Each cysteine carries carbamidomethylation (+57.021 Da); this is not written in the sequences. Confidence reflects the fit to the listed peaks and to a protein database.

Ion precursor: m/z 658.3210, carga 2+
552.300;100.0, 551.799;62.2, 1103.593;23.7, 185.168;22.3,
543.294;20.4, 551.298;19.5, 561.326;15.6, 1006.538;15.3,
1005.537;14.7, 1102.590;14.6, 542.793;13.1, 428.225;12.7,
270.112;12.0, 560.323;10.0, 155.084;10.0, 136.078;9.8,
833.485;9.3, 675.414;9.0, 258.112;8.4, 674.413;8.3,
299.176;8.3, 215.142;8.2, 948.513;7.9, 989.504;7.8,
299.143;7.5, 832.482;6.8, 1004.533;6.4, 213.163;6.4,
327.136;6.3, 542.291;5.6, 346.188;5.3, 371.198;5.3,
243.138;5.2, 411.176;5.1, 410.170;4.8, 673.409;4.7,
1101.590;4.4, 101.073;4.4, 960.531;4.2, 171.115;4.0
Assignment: YYSELLQDER
ID confidence: uncertain
Neutral mass: 1314.627 Da
Peak identities: imm Y at 136.078, a(2) at 299.143, b(2) at 327.136, y(8) at 989.504

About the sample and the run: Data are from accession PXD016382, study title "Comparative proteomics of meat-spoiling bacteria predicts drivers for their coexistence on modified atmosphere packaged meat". Sample details: material: bacterial cells; medium: meat simulation medium; time: exponential growth phase. Protease for the digest: trypsin. Spectra were acquired by HCD fragmentation; the instrument was Q Exactive HF-X.